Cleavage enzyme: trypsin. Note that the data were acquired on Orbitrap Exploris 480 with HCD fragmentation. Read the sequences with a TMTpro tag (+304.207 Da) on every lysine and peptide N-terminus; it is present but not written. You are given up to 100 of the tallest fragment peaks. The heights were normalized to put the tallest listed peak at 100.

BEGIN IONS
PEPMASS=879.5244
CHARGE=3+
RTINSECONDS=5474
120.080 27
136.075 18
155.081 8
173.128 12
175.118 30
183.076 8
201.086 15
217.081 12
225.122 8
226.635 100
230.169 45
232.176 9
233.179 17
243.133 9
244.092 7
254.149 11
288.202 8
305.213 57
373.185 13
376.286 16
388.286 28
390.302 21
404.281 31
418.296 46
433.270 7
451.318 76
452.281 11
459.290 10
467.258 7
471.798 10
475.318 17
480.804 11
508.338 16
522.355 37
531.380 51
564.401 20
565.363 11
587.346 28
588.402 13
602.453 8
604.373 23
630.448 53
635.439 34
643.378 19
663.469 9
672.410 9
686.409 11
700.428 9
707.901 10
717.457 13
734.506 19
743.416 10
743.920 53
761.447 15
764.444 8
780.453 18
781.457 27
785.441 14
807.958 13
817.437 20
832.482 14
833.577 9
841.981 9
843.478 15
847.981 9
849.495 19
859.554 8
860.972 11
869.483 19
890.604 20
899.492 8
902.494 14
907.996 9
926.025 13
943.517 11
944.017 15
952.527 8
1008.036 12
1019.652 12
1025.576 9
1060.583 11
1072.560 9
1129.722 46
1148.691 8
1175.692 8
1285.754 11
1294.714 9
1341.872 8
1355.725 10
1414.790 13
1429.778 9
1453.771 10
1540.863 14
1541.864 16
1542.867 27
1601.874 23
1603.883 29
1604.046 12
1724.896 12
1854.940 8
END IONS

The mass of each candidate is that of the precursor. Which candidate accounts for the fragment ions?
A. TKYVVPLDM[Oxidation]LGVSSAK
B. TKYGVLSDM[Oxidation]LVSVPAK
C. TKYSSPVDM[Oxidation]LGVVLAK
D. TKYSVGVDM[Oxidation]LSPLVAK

C fits best. The b and y ions that match come to 2 for A, 2 for B, 11 for C and 4 for D.

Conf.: 0.90
Fragment annotation: y1 (451.318); y2 (522.355); y3 (635.439); y4 (734.506); y5 (833.577); y6 (890.604); b5 (1175.692); b7++ (686.409); b8++ (743.920); b9++ (817.437); b11++ (902.494); b12-NH3++ (943.517); Y immonium (136.075); whole tag (305.213); b12-NH3++ M+1 (944.017)